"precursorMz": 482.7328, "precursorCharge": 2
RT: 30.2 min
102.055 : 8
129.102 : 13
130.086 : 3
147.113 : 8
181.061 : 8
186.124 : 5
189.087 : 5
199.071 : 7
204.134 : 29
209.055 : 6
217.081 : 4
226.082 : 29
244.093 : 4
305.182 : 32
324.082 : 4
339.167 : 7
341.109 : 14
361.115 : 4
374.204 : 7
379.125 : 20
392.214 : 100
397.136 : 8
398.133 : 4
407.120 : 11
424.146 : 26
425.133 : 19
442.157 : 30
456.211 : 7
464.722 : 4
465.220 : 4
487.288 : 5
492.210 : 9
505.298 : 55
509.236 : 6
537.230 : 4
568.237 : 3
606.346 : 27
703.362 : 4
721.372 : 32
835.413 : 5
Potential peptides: {"ENDTLSTGK": "99%"}
Mods: none
Monoisotopic mass: 963.4509 Da
Error: +0.1 ppm
Share of listed intensity explained: 73%
Bond coverage: 8 of 8
Organism: Enterocloster citroniae
Precursor neutral mass: 963.451 Da
Residues the ladder does not order: none
Fragment matches:
- y(1) +K, 147.113
- y(2) +G, 204.134
- y(3) +T, 305.182
- y(4) +S, 392.214
- y(5) +L, 505.298
- y(6) +T, 606.346
- y(7) +D, 721.372
- y(8) +N, 835.413
- b(2) +EN, 244.093
- y(1)-H2O, 129.102
- y(1)-NH3, 130.086
- y(2)-H2O, 186.124
- y(4)-H2O, 374.204
- y(5)-H2O, 487.288
- y(7)-H2O, 703.362
- b(2)-H2O, 226.082
- b(3)-H2O, 341.109
- b(4)-H2O, 442.157
- a(1), 102.055
- int ST, 189.087
- int DT-H2O, 199.071
- int DT, 217.081

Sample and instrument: Conditions of this sample: material: cell lysate; treatment: vehicle (DMSO); time: 4 h. Enzyme used for proteolysis: trypsin. The mass spectrometer used for acquisition was Orbitrap Fusion.